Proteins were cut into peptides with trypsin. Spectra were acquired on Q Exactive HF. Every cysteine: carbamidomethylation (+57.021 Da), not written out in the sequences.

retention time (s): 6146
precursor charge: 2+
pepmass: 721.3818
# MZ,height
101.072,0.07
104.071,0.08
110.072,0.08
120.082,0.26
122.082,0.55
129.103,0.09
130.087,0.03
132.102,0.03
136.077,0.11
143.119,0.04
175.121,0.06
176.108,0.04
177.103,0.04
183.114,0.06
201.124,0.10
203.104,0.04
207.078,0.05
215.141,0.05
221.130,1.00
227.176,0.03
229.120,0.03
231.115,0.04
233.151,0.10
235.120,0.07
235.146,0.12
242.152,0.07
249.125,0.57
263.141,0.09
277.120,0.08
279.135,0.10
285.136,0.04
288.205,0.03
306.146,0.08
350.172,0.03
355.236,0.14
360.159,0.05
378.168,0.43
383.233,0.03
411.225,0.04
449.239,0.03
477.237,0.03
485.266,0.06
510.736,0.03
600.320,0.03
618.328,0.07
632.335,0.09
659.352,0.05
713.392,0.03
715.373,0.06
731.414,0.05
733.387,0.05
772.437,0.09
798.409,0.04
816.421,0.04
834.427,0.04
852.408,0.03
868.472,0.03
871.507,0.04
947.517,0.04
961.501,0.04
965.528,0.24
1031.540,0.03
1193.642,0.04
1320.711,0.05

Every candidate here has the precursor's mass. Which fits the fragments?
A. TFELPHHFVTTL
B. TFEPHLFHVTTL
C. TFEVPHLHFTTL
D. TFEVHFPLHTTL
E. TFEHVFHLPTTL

Option C, TFEVPHLHFTTL. b and y ions matched in the spectrum: 5 for A, 5 for B, 11 for C, 7 for D and 5 for E.

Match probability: 0.99
Marked peaks:
221.130 → a2
249.125 → b2
378.168 → b3
120.082 → imm. F
965.528 → y8
201.124 → internal EV-CO
233.151 → y2
632.335 → internal PHLHF
110.072 → imm. H
277.120 → internal FE
618.328 → y5
235.120 → internal PH
485.266 → internal PHLH
360.159 → b3-H2O
215.141 → y2-H2O
733.387 → internal PHLHFT
731.414 → y6
947.517 → y8-H2O
961.501 → b8
285.136 → internal HF
1193.642 → y10
231.115 → b2-H2O
203.104 → internal TT
132.102 → y1
229.120 → internal EV
600.320 → y5-H2O
477.237 → b4
449.239 → a4
868.472 → y7
350.172 → a3